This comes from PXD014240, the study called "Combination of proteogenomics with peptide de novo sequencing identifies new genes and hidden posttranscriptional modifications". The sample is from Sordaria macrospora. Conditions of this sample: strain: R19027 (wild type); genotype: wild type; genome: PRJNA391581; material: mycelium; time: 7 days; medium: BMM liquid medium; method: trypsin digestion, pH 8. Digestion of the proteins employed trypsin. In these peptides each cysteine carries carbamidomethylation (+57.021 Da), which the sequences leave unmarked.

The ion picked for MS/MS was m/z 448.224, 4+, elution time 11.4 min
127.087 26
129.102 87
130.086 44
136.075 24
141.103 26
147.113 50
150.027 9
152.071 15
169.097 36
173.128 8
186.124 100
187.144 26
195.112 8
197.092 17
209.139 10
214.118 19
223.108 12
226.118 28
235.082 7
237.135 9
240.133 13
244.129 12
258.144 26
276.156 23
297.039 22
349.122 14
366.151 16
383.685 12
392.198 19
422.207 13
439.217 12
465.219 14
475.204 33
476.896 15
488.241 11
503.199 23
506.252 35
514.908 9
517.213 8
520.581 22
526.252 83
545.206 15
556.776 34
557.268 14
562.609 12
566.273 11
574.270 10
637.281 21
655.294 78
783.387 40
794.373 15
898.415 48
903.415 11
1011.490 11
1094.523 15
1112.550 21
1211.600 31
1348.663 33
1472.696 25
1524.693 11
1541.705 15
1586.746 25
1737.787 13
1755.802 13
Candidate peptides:
#1 NVNNHVTLDKESYEK, 0.99
PTMs: none
Chemical formula: C76H120N22O28
Share of listed intensity explained: 64%
Bond coverage: 13 of 14
Protein match: Uncharacterized protein (SMACR_06292, A0A8S8ZWH9)
Residues: 98-112
Protein's organism: Sordaria macrospora
Precursor neutral mass: 1788.867 Da
Termini: one end was not made by the enzyme
Residues whose order the peaks leave open: N1-V2
Explained peaks: [(186.124, "a2"), (129.102, "y1-H2O"), (526.252, "y4"), (655.294, "y5"), (147.113, "y1"), (898.415, "y7"), (130.086, "y1-NH3"), (783.387, "y6"), (506.252, "y8^2"), (556.776, "y9^2"), (1348.663, "y11"), (1211.600, "y10"), (258.144, "y2-H2O"), (136.075, "imm(Y)"), (276.156, "y2"), (637.281, "y5-H2O"), (1112.550, "y9"), (214.118, "b2"), (392.198, "y6^2"), (197.092, "b2-NH3"), (366.151, "int. NNH"), (1094.523, "y9-H2O"), (465.219, "int. VNNH"), (422.207, "b11^3"), (439.217, "y3"), (383.685, "y6-NH3^2"), (244.129, "int. DK"), (488.241, "y12^3"), (1011.490, "y8"), (209.139, "int. HV-CO"), (237.135, "int. HV")]